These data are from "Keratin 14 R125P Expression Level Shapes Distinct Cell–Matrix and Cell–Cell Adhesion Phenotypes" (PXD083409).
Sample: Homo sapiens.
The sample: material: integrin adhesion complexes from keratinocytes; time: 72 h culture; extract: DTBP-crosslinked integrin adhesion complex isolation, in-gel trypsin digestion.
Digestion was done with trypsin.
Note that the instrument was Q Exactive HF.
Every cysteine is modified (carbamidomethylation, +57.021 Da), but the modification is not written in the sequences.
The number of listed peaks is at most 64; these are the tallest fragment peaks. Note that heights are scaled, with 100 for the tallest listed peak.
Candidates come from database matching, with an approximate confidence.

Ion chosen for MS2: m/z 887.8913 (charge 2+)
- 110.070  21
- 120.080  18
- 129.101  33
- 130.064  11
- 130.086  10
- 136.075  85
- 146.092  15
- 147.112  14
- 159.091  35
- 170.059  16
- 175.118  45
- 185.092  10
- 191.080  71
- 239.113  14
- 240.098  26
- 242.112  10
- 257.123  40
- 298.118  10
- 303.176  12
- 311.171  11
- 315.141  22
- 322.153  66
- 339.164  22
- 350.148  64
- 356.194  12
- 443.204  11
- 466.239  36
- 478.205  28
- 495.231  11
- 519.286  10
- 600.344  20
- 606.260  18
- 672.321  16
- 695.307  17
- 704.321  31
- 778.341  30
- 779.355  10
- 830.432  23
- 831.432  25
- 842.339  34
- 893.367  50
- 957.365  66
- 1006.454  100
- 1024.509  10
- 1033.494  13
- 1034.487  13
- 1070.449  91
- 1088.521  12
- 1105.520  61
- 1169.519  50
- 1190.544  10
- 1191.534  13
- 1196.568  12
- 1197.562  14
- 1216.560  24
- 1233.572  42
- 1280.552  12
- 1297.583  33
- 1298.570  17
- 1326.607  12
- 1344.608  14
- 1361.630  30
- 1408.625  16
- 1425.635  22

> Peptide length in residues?
Peptide length = 13 residues.

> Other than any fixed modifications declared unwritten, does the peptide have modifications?
Affirmative: oxidation on M8.

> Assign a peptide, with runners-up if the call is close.
YWQQVIDM[+15.9949]NDYQR
Probability correct: 90%

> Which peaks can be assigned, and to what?
136.075: Imm-Y, 159.091: Imm-W, 175.118: y1, 257.123: QQ internal, 303.176: y2, 315.141: WQ internal, 322.153: a2, 350.148: b2, 356.194: QQV internal, 443.204: WQQ internal, 466.239: y3, 478.205: b3, 606.260: b4, 695.307: y5, 704.321: y11-H2O^2, 778.341: y6-CH4SO, 842.339: y6, 893.367: y7-CH4SO, 957.365: y7, 1006.454: y8-CH4SO, 1070.449: y8, 1105.520: y9-CH4SO, 1169.519: y9, 1233.572: y10-CH4SO, 1280.552: y10-NH3, 1297.583: y10, 1361.630: y11-CH4SO, 1425.635: y11

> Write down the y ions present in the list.
y1, y2, y3, y5, y6, y7, y8, y9, y10 and y11.

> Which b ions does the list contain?
b2, b3 and b4.

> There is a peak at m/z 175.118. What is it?
At m/z 175.118: y1, corresponding to the last residue (R), charge 1+.